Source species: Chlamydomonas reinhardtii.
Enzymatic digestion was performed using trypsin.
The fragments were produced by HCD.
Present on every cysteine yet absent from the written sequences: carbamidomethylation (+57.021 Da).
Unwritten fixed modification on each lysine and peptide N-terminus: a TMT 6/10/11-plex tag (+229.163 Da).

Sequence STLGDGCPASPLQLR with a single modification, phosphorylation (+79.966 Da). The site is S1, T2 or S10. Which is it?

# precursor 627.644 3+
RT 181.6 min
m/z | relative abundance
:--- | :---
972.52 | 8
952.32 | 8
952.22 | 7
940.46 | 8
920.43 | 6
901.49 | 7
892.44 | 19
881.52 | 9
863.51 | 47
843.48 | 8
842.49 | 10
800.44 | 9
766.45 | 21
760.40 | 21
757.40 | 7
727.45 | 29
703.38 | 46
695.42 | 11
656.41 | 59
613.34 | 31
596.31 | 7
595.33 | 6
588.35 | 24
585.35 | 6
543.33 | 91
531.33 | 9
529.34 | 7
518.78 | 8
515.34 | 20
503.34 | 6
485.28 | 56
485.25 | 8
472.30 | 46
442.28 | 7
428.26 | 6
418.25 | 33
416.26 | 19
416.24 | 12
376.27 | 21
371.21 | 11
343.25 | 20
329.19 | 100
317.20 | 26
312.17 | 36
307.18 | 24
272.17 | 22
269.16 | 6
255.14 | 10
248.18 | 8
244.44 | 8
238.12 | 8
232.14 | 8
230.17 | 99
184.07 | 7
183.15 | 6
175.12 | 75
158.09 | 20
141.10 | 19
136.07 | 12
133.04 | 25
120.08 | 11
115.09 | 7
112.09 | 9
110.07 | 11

A modification at S10 accounts for b2+ at 418.25, b4+ at 588.35 and b5+ at 703.38, whereas one at T2 does not. The fragment evidence, b1+ at 317.20, b2+ at 418.25 and b5+ at 703.38, agrees with S10 but not with S1. The modification lies on S10, hence STLGDGCPAS[+79.9663]PLQLR.

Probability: 99%
Annotated peaks: y1+ at 175.12; y3+ at 416.26; y4+ at 529.34; b1+ at 317.20; b2+ at 418.25; b3+ at 531.33; b4+ at 588.35; b5+ at 703.38; b6+ at 760.40; b7+ at 920.43; y1-NH3+ at 158.09; y6-H3PO4+ at 695.42; y7-H3PO4+ at 766.45; y8-H3PO4+ at 863.51; a3+ at 503.34; a7+ at 892.44; imm R-NH3 at 112.09; imm C(cam) at 133.04; intact tag at 230.17